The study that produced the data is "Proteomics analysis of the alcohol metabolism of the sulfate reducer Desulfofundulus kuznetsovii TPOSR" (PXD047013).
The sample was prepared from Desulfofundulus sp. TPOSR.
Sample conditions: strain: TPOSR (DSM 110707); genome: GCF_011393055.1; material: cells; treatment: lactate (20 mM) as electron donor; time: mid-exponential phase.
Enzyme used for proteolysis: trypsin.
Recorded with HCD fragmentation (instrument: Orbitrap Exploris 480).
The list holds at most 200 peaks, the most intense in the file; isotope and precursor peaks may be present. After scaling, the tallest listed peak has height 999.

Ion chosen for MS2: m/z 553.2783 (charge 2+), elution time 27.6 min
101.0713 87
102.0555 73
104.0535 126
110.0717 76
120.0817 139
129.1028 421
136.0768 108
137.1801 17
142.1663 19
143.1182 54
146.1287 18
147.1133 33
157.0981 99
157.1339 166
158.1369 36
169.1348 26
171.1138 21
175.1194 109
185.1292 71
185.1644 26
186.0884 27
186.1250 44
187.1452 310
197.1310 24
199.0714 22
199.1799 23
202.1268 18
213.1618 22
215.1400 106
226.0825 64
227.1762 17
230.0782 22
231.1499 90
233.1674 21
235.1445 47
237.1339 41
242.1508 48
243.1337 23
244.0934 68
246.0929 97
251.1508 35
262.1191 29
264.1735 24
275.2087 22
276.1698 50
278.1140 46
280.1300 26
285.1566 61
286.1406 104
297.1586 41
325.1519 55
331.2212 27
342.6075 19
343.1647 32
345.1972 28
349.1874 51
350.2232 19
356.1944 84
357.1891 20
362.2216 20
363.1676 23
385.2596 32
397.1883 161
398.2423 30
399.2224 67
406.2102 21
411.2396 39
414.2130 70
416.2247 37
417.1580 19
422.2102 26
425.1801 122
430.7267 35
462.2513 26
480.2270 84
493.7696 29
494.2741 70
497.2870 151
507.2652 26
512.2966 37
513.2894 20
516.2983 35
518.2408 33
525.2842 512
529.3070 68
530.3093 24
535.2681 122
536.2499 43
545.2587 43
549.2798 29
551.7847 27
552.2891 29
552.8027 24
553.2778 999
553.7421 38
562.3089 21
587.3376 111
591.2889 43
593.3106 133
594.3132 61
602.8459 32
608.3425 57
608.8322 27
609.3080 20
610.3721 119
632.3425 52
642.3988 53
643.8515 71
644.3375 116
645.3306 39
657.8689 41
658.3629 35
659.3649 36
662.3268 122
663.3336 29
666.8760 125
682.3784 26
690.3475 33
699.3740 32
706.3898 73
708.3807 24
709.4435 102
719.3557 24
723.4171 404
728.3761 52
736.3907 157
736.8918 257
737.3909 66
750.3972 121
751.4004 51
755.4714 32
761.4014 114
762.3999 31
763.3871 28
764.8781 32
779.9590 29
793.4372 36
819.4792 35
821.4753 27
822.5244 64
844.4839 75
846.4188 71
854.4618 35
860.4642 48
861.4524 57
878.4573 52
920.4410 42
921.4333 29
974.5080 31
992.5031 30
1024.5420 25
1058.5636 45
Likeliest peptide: MNVVAWETR, 90%
Mods: none; Precursor error: +3.1 ppm; Explained intensity: 18%; Cleavages seen: 7 of 8; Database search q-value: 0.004; From protein: ATP synthase (SAMN02745219_02099, A0A1M6HU19); Protein positions: 67-75; Peptide ends: one end was not made by the enzyme
Fragment assignments: 102.0555 -> immonium E | 104.0535 -> immonium M | 175.1194 -> y1 | 246.0929 -> b2 | 276.1698 -> y2 | 553.2778 -> parent^2 | 591.2889 -> y4 | 662.3268 -> y5 | 663.3336 -> y5 iso1 | 761.4014 -> y6 | 762.3999 -> y6 iso1 | 860.4642 -> y7 | 974.5080 -> y8